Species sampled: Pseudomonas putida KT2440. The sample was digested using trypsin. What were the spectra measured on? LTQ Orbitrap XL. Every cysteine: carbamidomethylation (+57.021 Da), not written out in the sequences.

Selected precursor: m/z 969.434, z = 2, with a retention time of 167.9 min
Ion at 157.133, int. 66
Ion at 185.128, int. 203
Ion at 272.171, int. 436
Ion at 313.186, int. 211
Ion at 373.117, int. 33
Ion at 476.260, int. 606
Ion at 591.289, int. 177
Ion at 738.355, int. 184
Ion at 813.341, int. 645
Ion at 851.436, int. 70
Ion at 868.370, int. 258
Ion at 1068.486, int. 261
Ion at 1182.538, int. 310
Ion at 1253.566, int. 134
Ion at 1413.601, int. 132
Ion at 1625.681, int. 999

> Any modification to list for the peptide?
No, none to report.

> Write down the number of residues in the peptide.
17 amino acid residues.

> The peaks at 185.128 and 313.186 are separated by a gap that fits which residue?
A difference of 128.058 is observed; it matches glutamine (Q), residue mass 128.059.

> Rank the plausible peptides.
IAQPDCANGCLFDGFPR (0.99)

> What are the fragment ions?
a2 at 157.133 | b2 at 185.128 | y2 at 272.171 | b3 at 313.186 | int(PDC) at 373.117 | y4 at 476.260 | y5 at 591.289 | y6 at 738.355 | y14++ at 813.341 | y7 at 851.436 | y15-H2O++ at 868.370 | y9 at 1068.486 | y10 at 1182.538 | y11 at 1253.566 | y12 at 1413.601 | y14 at 1625.681

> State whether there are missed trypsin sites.
The peptide contains none.